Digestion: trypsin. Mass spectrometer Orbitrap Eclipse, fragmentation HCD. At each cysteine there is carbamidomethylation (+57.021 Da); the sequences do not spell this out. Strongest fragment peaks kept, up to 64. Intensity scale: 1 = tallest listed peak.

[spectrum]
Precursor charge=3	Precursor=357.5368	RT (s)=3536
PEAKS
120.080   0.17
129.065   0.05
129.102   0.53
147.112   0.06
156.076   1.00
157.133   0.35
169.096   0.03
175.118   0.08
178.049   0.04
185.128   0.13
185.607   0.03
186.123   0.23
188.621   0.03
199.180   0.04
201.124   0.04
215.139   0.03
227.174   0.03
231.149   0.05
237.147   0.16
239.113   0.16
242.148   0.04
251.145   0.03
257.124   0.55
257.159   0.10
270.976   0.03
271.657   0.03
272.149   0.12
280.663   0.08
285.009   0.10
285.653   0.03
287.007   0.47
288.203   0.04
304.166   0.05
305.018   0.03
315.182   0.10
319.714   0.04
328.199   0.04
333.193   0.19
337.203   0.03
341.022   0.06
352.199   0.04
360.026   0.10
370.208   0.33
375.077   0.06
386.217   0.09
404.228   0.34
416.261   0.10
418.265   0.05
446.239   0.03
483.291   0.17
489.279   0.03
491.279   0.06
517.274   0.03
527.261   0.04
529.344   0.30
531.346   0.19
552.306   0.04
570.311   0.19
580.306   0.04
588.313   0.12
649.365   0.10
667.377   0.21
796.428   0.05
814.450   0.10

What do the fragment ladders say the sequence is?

The precursor m/z of 357.5368 at charge 3+ translates to a neutral mass of 1069.589 Da.

y fragments, read from the C-terminus, starting with one water and one proton (19.018):
y1 156.076: +137.058 = H
y2 257.124: +101.048 = T
y3 370.208: +113.084 = L/I
y4 483.291: +113.083 = L/I
y6 667.377: +184.086 = a gap that could be P + S
y7 814.450: +147.073 = F
Step from the final y ion to the whole peptide (MH+): 256.15 = a gap that could be K + Q

b series, N-terminal residue first, counted from a proton (1.007):
b(n) 129.065: +128.058 = a gap that could be Q, or A + G
b(n) 257.159: +128.094 = K
b(n) 404.228: +147.069 = F
b(n) 588.313: +184.085 = a gap that could be P + S

From these steps alone: [gap 128.058]KF[gap 184.085]LLTH. L stands for leucine or isoleucine, which have the same mass.

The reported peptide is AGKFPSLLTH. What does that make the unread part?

AG weighs 128.059, for the gap of 128.058.
PS weighs 184.085, for the gap of 184.085.
Its calculated mass is 1069.592 Da, and the precursor gives 1069.589.

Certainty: confident
Peaks accounted for: 120.08 is b3-H2O²⁺ | 129.07 is b2 | 156.08 is y1 | 185.61 is y3²⁺ | 186.12 is int. GK | 199.18 is int. LL-CO | 201.12 is int. SL | 215.14 is int. LT | 227.17 is int. LL | 239.11 is y2-H2O | 242.15 is y4²⁺ | 251.15 is b5²⁺ | 257.12 is y2 | 257.16 is b3 | 285.65 is b6-H2O²⁺ | 333.19 is int. GKF | 352.20 is y3-H2O | 370.21 is y3 | 386.22 is b4-H2O | 404.23 is b4 | 483.29 is y4 | 491.28 is y9-H2O²⁺ | 552.31 is y5-H2O | 588.31 is b6 | 649.37 is y6-H2O | 667.38 is y6 | 796.43 is y7-H2O | 814.45 is y7